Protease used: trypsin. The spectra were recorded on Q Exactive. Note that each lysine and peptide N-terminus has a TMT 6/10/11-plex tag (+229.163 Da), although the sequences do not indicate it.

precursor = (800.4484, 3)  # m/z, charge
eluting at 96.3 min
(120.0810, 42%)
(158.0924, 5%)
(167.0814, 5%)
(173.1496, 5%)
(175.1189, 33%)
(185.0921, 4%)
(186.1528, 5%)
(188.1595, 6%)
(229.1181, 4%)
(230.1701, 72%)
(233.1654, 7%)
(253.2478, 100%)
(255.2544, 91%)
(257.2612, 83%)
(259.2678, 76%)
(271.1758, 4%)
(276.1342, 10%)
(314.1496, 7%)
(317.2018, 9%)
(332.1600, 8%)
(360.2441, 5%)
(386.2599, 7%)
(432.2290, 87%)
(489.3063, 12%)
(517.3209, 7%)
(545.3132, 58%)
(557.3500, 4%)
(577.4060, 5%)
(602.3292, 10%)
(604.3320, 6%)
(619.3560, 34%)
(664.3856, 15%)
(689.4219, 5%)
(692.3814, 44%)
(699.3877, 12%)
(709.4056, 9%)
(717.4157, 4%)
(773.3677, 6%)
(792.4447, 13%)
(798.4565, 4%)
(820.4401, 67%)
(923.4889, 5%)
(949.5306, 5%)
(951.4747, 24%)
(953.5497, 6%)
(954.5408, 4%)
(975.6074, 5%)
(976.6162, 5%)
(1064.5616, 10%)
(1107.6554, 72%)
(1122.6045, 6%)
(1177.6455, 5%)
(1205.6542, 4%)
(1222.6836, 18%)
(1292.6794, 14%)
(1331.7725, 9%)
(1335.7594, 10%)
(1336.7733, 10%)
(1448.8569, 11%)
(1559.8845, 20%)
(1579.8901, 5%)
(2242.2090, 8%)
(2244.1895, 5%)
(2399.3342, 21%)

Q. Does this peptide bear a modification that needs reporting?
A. None to report.

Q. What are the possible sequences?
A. SDLFQMLLDMKPSFIR
Confidence in the match: very strong, 99%
Not ruled out: none

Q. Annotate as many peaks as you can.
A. 175.12 -> y1, 619.36 -> y5, 976.62 -> y6, 1107.66 -> y7, 1222.68 -> y8, 1335.76 -> y9, 1448.86 -> y10, 1579.89 -> y11, 317.20 -> b1, 432.23 -> b2, 545.31 -> b3, 692.38 -> b4, 820.44 -> b5, 951.47 -> b6, 1064.56 -> b7, 1177.65 -> b8, 1292.68 -> b9, 158.09 -> y1-NH3, 271.18 -> y2-NH3, 602.33 -> y5-NH3, 1205.65 -> y8-NH3, 517.32 -> a3, 664.39 -> a4, 792.44 -> a5, 923.49 -> a6, 2399.33 -> precursor, 167.08 -> internal PS-H2O, 185.09 -> internal PS, 229.12 -> internal DL, 276.13 -> internal FQ, 314.15 -> internal PSF-H2O, 332.16 -> internal PSF, 489.31 -> internal MK, 604.33 -> internal DMK, 689.42 -> internal KPSF, 717.42 -> internal LDMK, 120.08 -> imm. F, 230.17 -> whole tag, 1336.77 -> y9 isotope

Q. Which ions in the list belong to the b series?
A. b1, b2, b3, b4, b5, b6, b7, b8 and b9.

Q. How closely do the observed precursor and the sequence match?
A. Against the calculated m/z of 800.4459, the error is +3.1 ppm.